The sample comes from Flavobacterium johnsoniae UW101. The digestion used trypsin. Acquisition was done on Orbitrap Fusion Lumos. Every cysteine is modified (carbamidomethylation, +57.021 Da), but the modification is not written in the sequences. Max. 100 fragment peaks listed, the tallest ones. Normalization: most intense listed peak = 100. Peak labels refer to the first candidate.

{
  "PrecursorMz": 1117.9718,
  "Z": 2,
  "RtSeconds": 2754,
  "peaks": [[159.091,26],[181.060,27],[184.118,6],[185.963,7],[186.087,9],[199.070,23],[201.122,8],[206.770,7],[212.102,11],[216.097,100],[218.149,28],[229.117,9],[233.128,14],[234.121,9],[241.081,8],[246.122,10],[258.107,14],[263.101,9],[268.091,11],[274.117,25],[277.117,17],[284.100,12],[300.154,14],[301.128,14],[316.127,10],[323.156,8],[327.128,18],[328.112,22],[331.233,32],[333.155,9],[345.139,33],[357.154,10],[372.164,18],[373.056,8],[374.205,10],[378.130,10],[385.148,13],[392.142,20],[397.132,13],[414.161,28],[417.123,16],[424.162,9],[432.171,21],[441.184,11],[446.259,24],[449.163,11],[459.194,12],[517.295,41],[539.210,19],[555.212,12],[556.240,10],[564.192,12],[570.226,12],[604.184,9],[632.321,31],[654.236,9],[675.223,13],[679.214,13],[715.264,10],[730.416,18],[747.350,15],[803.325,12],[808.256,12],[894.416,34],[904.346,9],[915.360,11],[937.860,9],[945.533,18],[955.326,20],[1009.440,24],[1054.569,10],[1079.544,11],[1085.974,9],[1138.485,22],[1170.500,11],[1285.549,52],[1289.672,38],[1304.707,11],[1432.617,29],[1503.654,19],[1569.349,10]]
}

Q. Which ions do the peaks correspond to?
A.
218.15	y2+ +AK
331.23	y3+ +L
446.26	y4+ +D
517.30	y5+ +A
632.32	y6+ +D
747.35	y7+ +D
894.42	y8+ +F
1009.44	y9+ +D
1138.49	y10+ +E
1285.55	y11+ +F
1432.62	y12+ +F
1503.65	y13+ +A
216.10	b2+ +SQ
345.14	b3+ +E
432.17	b4+ +S
803.33	b7+ +WNA
201.12	y2-NH3+
199.07	b2-NH3+
327.13	b3-H2O+
328.11	b3-NH3+
414.16	b4-H2O+
715.26	b6-NH3+
186.09	int. NA
229.12	int. DL
246.12	int. SW-CO
258.11	int. QE
263.10	int. DF
274.12	int. SW
277.12	int. FE
300.15	int. ADL
301.13	int. WN
333.16	int. NAF
372.16	int. WNA
378.13	int. DFD
392.14	int. FED
417.12	int. DDAD
449.16	int. FDDA
459.19	int. SWNA
539.21	int. FFED
159.09	Imm-W

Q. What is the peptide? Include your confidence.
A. {"SQESWNAFFEDFDDADLAK": "almost certain"}